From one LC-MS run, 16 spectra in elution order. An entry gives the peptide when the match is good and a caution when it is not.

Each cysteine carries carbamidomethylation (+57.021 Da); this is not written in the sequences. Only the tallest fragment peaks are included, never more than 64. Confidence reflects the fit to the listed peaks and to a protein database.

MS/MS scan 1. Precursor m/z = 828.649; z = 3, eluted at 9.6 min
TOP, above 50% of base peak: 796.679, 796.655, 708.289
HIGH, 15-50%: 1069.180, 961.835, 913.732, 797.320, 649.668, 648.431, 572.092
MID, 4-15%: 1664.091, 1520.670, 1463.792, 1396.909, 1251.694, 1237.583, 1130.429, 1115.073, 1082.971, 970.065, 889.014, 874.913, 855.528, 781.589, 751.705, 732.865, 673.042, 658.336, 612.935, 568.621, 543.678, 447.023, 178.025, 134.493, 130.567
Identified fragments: [(961.835, "y17^2")]
Best candidate: VGPGNHGTEGSGGERHS[+79.9663]DTDS[+79.9663]DR [very low]; else VGPGNHGTEGS[+79.9663]GGERHSDTDS[+79.9663]DR [very low]; else VGPGNHGT[+79.9663]EGS[+79.9663]GGERHSDTDSDR [very low]; else VGPGNHGTEGS[+79.9663]GGERHS[+79.9663]DTDSDR [very low]
Too few site-determining ions to place the modification firmly.

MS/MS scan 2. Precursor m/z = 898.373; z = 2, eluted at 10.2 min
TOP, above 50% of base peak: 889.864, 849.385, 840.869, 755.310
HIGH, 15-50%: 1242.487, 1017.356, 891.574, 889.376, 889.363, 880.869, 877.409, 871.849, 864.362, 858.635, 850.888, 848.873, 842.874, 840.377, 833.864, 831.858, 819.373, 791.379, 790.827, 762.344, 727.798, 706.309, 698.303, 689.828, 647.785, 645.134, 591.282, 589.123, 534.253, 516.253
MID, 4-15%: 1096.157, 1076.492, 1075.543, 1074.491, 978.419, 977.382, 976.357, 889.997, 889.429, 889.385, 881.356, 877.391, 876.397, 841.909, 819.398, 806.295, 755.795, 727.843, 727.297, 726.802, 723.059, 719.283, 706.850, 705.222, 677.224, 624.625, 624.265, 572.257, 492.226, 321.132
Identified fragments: [(534.253, "y6"), (591.282, "y7"), (762.344, "y10"), (819.373, "y11"), (876.397, "y12"), (1074.491, "y14"), (726.802, "y17^2"), (755.310, "y18^2"), (790.827, "y19^2"), (977.382, "b10"), (516.253, "y6-18"), (572.257, "y15-98^2"), (706.309, "y18-98^2"), (624.265, "b7-98"), (705.222, "b7-17"), (1017.356, "b11-17"), (849.385, "parent-98^2"), (889.363, "parent-18^2"), (889.864, "parent-17^2"), (727.297, "y17^2 iso1")]
Best candidate: QSAGPNS[+79.9663]PTGGGGGGGSGGTR [high]

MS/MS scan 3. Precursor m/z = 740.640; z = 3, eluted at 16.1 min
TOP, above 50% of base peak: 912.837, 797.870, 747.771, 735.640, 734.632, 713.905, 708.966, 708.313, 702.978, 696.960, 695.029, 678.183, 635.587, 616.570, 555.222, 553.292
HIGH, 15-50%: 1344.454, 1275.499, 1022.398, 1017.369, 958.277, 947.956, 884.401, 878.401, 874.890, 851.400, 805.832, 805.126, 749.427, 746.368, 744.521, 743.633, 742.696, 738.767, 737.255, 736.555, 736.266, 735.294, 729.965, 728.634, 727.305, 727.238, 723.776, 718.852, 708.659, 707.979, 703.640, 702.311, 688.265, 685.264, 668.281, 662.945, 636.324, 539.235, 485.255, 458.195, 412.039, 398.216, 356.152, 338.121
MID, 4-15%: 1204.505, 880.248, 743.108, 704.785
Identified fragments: [(398.216, "y3"), (636.324, "y5"), (553.292, "y9^2"), (718.852, "y12^2"), (696.960, "y18^3"), (736.266, "b13^2"), (1017.369, "b10-98"), (727.238, "b13-18^2"), (707.979, "parent-98^3"), (734.632, "parent-18^3")]
Best candidate: MSHS[+79.9663]SSSDTDINEIHTNHK [very low]; else MS[+79.9663]HSSSSDTDINEIHTNHK [very low]; else MSHSS[+79.9663]SSDTDINEIHTNHK [very low]; else MSHSSSS[+79.9663]DTDINEIHTNHK [very low]
Too few site-determining ions to place the modification firmly.

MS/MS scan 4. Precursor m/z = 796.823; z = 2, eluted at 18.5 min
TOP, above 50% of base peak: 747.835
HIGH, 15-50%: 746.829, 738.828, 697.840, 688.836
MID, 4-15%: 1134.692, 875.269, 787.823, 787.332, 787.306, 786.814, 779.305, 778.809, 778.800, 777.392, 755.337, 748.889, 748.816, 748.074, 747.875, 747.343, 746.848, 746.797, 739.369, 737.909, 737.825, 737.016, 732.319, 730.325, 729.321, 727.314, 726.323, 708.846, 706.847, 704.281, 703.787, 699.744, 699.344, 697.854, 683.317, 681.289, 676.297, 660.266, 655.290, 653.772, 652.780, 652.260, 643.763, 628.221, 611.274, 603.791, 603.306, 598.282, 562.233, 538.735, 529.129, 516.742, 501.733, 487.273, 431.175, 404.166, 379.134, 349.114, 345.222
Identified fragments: [(345.222, "y3"), (777.392, "y9"), (660.266, "y15^2"), (703.787, "y16^2"), (611.274, "y15-98^2"), (747.835, "parent-98^2"), (787.823, "parent-18^2")]
Best candidate: WSSSGSGS[+79.9663]GSGSGSLGR [very low]; else WSSSGS[+79.9663]GSGSGSGSLGR [very low]; else WSSS[+79.9663]GSGSGSGSGSLGR [very low]; else WSS[+79.9663]SGSGSGSGSGSLGR [very low]
Too few site-determining ions to place the modification firmly.

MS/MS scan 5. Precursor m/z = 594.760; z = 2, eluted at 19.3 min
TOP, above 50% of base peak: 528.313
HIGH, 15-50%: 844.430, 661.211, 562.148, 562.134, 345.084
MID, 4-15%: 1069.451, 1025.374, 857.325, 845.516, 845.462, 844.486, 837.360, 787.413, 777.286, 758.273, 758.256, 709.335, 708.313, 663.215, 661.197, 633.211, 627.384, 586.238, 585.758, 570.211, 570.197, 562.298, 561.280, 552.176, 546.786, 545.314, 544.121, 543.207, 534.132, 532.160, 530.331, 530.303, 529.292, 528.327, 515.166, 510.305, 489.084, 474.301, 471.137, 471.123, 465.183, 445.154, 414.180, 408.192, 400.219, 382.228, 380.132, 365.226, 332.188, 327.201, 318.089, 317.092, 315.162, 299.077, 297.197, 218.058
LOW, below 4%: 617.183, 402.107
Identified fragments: [(332.188, "y3"), (528.313, "y5"), (627.384, "y6"), (787.413, "y7"), (844.430, "y8"), (345.084, "b2"), (402.107, "b3"), (562.134, "b4"), (661.211, "b5"), (758.256, "b6"), (857.325, "b7"), (315.162, "y3-17"), (544.121, "b4-18"), (1025.374, "b9-17"), (317.092, "a2"), (633.211, "a5"), (585.758, "parent-18^2"), (586.238, "parent-17^2"), (218.058, "internal GC"), (414.180, "internal GCVP")]
Best candidate: TY[+79.9663]GCVPVANK [high]

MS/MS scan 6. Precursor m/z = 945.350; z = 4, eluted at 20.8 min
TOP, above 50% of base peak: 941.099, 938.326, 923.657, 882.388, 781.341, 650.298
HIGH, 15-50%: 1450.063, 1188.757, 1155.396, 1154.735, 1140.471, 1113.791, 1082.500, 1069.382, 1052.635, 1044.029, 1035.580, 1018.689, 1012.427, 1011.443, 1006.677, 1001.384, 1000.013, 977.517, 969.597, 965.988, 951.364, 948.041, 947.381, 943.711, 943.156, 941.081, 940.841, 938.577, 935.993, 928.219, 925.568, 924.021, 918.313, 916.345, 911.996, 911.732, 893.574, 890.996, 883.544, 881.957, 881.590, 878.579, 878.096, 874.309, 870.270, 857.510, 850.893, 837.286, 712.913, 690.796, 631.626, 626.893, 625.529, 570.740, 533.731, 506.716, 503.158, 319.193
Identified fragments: [(319.193, "y3"), (650.298, "y6"), (781.341, "y7"), (882.388, "y8"), (1011.443, "y9"), (1140.471, "y10"), (570.740, "y10^2"), (1155.396, "y20^2"), (626.893, "b16^3"), (712.913, "b18^3"), (837.286, "b21^3"), (1000.013, "b25^3"), (940.841, "parent-18^4"), (941.081, "parent-17^4"), (503.158, "internal EEED"), (941.099, "parent-18^4 iso1")]
Best candidate: DAACQRPHEDCENS[+79.9663]AGEEEDEEEETMDSETAK [fairly high]

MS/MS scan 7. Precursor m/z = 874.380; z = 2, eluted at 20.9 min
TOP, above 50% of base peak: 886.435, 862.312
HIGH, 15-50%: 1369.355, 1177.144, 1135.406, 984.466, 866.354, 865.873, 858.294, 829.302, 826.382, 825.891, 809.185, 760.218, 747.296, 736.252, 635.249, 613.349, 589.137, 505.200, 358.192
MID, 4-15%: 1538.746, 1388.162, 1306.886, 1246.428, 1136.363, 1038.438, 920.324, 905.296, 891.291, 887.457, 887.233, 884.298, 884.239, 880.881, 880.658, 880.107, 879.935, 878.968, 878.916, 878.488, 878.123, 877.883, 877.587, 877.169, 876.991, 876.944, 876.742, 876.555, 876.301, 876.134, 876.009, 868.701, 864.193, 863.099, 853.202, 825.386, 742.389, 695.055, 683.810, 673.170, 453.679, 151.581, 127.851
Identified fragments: [(613.349, "y5"), (742.389, "y6"), (886.435, "y8"), (747.296, "b5"), (862.312, "b6"), (1135.406, "b9"), (825.386, "parent-98^2"), (865.873, "parent-17^2")]
Best candidate: RAEY[+79.9663]FDGSEPVQNR [fairly high]

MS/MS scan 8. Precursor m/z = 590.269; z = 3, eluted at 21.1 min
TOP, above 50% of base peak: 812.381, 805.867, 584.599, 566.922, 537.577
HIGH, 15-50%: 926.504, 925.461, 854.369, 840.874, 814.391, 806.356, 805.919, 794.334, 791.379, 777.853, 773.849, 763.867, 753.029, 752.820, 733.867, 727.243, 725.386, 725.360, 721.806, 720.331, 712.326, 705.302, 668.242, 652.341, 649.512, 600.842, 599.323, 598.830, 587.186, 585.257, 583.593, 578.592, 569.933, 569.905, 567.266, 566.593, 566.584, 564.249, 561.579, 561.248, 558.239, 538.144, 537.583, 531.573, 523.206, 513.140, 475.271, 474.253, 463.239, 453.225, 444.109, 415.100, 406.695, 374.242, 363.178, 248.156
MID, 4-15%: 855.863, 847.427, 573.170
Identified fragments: [(248.156, "y2"), (474.253, "y4"), (725.360, "y6"), (363.178, "y6^2"), (812.381, "y7"), (406.695, "y7^2"), (925.461, "y8"), (463.239, "y8^2"), (720.331, "y12^2"), (805.867, "y14^2"), (537.577, "y14^3"), (566.584, "y15^3"), (573.170, "b5"), (840.874, "y15-17^2"), (727.243, "b7-18"), (752.820, "b14-17^2"), (584.599, "parent-17^3"), (415.100, "internal GNY[+79.9663]")]
Best candidate: ASGNY[+79.9663]ATVISHNPETK [high]

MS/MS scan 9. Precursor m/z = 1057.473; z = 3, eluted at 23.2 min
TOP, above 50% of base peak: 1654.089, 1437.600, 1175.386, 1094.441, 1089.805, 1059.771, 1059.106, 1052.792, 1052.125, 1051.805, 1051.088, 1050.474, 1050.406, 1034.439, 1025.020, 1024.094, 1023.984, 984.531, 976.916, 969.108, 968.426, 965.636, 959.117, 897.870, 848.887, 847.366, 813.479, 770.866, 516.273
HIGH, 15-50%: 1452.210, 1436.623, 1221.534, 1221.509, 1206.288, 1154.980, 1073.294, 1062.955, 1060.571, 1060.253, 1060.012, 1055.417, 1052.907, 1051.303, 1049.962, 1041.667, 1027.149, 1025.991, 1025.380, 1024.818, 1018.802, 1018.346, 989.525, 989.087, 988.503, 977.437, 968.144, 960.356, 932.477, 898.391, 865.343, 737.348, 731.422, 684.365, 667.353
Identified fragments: [(516.273, "y6"), (988.503, "y11"), (1436.623, "y30^2"), (684.365, "b8"), (984.531, "b11"), (897.870, "b19^2"), (976.916, "b21^2"), (1034.439, "b22^2"), (667.353, "b8-17"), (848.887, "b19-98^2"), (968.426, "b21-17^2"), (1154.980, "b25-18^2"), (1024.818, "parent-98^3"), (1051.805, "parent-17^3")]
Best candidate: AVGAQASVGSRS[+79.9663]EGEGEAASADDGSLNTSGAGPK [very low]; else AVGAQASVGSRSEGEGEAAS[+79.9663]ADDGSLNTSGAGPK [very low]; else AVGAQASVGS[+79.9663]RSEGEGEAASADDGSLNTSGAGPK [very low]; else AVGAQAS[+79.9663]VGSRSEGEGEAASADDGSLNTSGAGPK [very low]
Too few site-determining ions to place the modification firmly.

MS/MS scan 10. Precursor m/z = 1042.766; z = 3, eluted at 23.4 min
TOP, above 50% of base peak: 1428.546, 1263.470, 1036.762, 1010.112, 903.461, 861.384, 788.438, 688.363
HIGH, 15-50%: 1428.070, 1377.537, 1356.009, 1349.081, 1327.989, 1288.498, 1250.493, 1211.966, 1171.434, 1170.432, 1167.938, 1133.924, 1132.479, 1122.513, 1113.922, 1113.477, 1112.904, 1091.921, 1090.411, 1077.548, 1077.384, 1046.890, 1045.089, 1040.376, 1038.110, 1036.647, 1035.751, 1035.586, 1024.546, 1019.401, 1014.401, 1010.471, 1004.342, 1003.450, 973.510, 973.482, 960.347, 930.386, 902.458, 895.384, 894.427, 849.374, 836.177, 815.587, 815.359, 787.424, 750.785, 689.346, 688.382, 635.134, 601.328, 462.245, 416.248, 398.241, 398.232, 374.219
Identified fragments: [(601.328, "y5"), (688.363, "y6"), (787.424, "y7"), (902.458, "y8"), (973.482, "y9"), (1356.009, "y26^2"), (416.248, "b4"), (1122.513, "b12"), (1077.384, "b21^2"), (1112.904, "b22^2"), (1170.432, "b23^2"), (1263.470, "b25^2"), (1327.989, "b26^2"), (1377.537, "b27^2"), (1428.070, "b28^2"), (1167.938, "y22-18^2"), (1211.966, "y23-17^2"), (398.241, "b4-18"), (1004.342, "b20-17^2"), (1010.112, "parent-98^3"), (1036.762, "parent-18^3")]
Best candidate: KVTSPSSSSSSSSSDSES[+79.9663]DDEADVSEVTPR [very low]; else KVTSPSSSSSSSSSDS[+79.9663]ESDDEADVSEVTPR [very low]; else KVTSPSSSSSSSS[+79.9663]SDSESDDEADVSEVTPR [very low]; else KVTSPSSSSSSSSS[+79.9663]DSESDDEADVSEVTPR [very low]
Too few site-determining ions to place the modification firmly.

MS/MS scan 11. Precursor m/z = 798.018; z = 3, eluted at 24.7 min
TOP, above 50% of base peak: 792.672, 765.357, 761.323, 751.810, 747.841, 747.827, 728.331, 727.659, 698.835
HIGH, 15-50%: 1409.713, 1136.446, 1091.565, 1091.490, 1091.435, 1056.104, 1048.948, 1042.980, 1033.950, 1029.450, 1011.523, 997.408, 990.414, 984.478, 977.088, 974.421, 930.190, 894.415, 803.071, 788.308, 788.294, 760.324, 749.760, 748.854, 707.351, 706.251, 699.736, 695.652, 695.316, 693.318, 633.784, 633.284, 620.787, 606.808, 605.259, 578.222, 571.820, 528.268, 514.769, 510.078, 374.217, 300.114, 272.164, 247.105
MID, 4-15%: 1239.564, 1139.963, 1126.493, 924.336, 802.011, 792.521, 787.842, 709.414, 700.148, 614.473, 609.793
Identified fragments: [(1126.493, "y9"), (1239.564, "y10"), (748.854, "y12^2"), (997.408, "y16^2"), (1091.435, "y18^2"), (1139.963, "y19^2"), (528.268, "b5"), (514.769, "y9-98^2"), (765.357, "parent-98^3")]
Best candidate: IPSTENS[+79.9663]SQEIS[+79.9663]VEERTPTK [very low]; else IPSTENSS[+79.9663]QEIS[+79.9663]VEERTPTK [very low]; else IPSTENS[+79.9663]SQEISVEERT[+79.9663]PTK [very low]; else IPSTENSS[+79.9663]QEISVEERT[+79.9663]PTK [very low]
Too few site-determining ions to place the modification firmly.

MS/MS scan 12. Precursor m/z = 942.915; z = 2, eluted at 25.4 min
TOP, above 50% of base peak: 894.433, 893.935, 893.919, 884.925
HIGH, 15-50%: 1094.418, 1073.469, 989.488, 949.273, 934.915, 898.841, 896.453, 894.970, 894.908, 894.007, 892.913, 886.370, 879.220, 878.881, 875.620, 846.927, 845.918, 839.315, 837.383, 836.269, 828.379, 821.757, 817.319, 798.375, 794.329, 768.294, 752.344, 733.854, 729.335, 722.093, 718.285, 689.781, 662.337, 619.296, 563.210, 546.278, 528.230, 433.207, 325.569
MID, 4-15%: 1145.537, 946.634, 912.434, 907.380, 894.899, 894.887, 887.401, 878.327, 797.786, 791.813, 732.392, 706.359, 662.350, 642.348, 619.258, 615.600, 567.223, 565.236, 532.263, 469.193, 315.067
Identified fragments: [(433.207, "y3"), (532.263, "y4"), (619.296, "y5"), (732.392, "y6"), (989.488, "y8"), (794.329, "y13^2"), (886.370, "y15^2"), (729.335, "b7"), (1145.537, "y10-98"), (837.383, "y15-98^2"), (798.375, "b8-98"), (878.327, "b8-18"), (893.919, "parent-98^2")]
Best candidate: IPSTENSS[+79.9663]QEISVEER [medium]; else IPSTENS[+79.9663]SQEISVEER [very low]
Too few site-determining ions to place the modification firmly.

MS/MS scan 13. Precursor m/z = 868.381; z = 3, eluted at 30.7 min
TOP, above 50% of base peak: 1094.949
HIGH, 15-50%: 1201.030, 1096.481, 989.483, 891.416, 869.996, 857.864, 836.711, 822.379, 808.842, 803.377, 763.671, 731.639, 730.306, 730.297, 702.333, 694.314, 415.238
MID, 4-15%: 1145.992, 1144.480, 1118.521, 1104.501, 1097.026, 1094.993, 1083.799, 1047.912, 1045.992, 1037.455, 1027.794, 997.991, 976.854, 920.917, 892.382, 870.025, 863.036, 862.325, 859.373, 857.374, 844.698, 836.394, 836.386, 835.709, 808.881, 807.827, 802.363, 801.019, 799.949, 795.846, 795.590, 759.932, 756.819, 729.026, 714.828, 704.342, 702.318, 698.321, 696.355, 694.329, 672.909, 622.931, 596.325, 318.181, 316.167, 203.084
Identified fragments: [(702.333, "y6"), (803.377, "y7"), (989.483, "y9"), (1118.521, "y10"), (1094.949, "y19^2"), (1144.480, "y20^2"), (1201.030, "y21^2"), (801.019, "y21^3"), (844.698, "y22^3"), (203.084, "b2"), (316.167, "b3"), (415.238, "b4"), (807.827, "b14^2"), (857.374, "b15^2"), (694.314, "b13-98^2"), (892.382, "b16-17^2"), (835.709, "parent-98^3")]
Best candidate: AMIVPSS[+79.9663]PSKT[+79.9663]PEEVSTPAEEEK [low]; else AMIVPSSPS[+79.9663]KT[+79.9663]PEEVSTPAEEEK [very low]; else AMIVPSS[+79.9663]PS[+79.9663]KTPEEVSTPAEEEK [very low]; else AMIVPS[+79.9663]S[+79.9663]PSKTPEEVSTPAEEEK [very low]
Too few site-determining ions to place the modification firmly.

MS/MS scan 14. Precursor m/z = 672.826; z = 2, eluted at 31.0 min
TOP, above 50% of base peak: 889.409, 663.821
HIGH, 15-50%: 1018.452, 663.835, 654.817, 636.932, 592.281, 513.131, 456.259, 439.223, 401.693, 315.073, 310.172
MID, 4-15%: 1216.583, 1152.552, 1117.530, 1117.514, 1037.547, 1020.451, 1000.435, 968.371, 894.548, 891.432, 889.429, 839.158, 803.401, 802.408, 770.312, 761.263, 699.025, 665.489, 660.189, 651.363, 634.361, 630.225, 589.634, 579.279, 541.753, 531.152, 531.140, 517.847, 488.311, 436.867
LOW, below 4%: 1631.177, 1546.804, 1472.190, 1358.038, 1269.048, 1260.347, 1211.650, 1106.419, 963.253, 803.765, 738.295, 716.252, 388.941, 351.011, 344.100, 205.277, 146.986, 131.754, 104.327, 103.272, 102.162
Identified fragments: [(488.311, "y4"), (401.693, "y6^2"), (889.409, "y7"), (1018.452, "y8"), (1117.514, "y9"), (1216.583, "y10"), (1000.435, "y8-18"), (310.172, "b3-17"), (439.223, "b4-17"), (968.371, "b8-18"), (663.821, "parent-18^2"), (315.073, "internal AY[+79.9663]"), (531.152, "internal ESAY[+79.9663]")]
Best candidate: QVVESAY[+79.9663]EVIK [high]

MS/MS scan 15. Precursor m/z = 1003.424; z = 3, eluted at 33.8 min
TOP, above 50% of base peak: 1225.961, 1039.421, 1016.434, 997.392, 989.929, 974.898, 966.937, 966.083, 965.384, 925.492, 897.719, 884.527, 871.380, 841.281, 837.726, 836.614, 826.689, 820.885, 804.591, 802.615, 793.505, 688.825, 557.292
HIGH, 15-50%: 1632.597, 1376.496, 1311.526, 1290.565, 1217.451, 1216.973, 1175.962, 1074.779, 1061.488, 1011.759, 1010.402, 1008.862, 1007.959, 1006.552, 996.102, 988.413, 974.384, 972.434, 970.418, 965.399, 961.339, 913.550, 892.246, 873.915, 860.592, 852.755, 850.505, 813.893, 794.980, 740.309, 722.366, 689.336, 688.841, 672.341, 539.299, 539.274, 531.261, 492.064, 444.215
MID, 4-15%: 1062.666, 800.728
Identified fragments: [(444.215, "y4"), (1061.488, "y10"), (688.825, "y13^2"), (873.915, "y16^2"), (1632.597, "b13"), (974.384, "b16^2"), (1311.526, "b23^2"), (965.384, "b16-18^2")]
Best candidate: S[+79.9663]EPVKEES[+79.9663]SELEQPFAQDTSSVGPDR [very low]; else S[+79.9663]EPVKEESS[+79.9663]ELEQPFAQDTSSVGPDR [very low]; else SEPVKEES[+79.9663]S[+79.9663]ELEQPFAQDTSSVGPDR [very low]
Too few site-determining ions to place the modification firmly.

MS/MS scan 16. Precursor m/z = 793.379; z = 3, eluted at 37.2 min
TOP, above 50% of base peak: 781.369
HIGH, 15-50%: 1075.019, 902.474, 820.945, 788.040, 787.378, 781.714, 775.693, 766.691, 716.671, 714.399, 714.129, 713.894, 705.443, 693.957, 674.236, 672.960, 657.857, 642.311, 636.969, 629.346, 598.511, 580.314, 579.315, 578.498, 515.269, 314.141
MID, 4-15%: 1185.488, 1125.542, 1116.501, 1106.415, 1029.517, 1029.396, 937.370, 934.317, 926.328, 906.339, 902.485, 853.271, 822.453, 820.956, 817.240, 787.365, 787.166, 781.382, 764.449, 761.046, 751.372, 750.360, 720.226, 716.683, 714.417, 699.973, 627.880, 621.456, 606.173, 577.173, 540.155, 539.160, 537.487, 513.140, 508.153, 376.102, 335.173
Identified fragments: [(1029.517, "y9"), (515.269, "y9^2"), (579.315, "y10^2"), (713.894, "y13^2"), (820.945, "y15^2"), (902.474, "y16^2"), (716.683, "y18^3"), (750.360, "y19^3"), (853.271, "b6"), (1116.501, "b19^2"), (720.226, "b5-18"), (934.317, "b7-18"), (787.378, "parent-18^3")]
Best candidate: ETTY[+79.9663]YDVLGVKPNATQEELK [medium]; else ET[+79.9663]TYYDVLGVKPNATQEELK [very low]
Too few site-determining ions to place the modification firmly.

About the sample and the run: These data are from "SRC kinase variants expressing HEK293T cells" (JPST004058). The biological material was derived from Homo sapiens. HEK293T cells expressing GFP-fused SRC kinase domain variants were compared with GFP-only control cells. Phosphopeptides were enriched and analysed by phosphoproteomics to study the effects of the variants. Lysate digested with EasyPep Mini kit; phosphopeptides enriched with High-Select TiO2 kit; LC-MS/MS. Sample details: strain: HEK293T; material: cell lysate; extract: TiO2 phosphopeptide enrichment. The enzyme used for digestion was trypsin.